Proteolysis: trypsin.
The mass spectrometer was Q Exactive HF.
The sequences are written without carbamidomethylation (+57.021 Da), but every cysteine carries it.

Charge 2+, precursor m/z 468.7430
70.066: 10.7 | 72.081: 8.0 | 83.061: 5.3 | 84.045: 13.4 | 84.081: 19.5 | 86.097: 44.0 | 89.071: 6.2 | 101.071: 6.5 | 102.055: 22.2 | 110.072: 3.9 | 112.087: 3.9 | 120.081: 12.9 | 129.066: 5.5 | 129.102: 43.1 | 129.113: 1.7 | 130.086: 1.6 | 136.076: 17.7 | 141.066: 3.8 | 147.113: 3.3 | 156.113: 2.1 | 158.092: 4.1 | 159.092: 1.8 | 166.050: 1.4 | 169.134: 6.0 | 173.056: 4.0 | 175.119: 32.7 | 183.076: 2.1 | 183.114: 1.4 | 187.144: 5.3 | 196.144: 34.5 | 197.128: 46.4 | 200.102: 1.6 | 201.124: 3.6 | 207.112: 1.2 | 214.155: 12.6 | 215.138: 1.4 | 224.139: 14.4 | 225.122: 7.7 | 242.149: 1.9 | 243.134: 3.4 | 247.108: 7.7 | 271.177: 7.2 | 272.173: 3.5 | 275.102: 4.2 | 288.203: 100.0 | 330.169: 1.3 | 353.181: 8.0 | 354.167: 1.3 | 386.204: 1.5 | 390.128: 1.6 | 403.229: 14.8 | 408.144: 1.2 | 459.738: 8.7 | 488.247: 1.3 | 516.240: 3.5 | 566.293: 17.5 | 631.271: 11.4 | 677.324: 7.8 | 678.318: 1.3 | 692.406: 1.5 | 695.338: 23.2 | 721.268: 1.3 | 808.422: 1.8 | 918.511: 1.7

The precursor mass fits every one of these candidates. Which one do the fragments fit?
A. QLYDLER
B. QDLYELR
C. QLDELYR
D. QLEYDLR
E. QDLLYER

Answer: D
Count the b and y ions that match: 4 for A, 3 for B, 4 for C, 7 for D and 2 for E.

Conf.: 0.99
Assigned peaks:
| m/z | ion |
|---|---|
| 175.119 | y1 |
| 288.203 | y2 |
| 403.229 | y3 |
| 566.293 | y4 |
| 695.338 | y5 |
| 808.422 | y6 |
| 242.149 | b2 |
| 158.092 | y1-NH3 |
| 271.177 | y2-NH3 |
| 386.204 | y3-NH3 |
| 677.324 | y5-H2O |
| 224.139 | b2-H2O |
| 225.122 | b2-NH3 |
| 353.181 | b3-H2O |
| 354.167 | b3-NH3 |
| 516.240 | b4-H2O |
| 631.271 | b5-H2O |
| 101.071 | a1 |
| 214.155 | a2 |
| 459.738 | precursor-H2O++ |
| 215.138 | LE-CO internal |
| 243.134 | LE internal |
| 84.045 | imm. E-H2O |
| 86.097 | imm. L/I |
| 102.055 | imm. E |
| 112.087 | imm. R-NH3 |
| 129.113 | imm. R |
| 136.076 | imm. Y |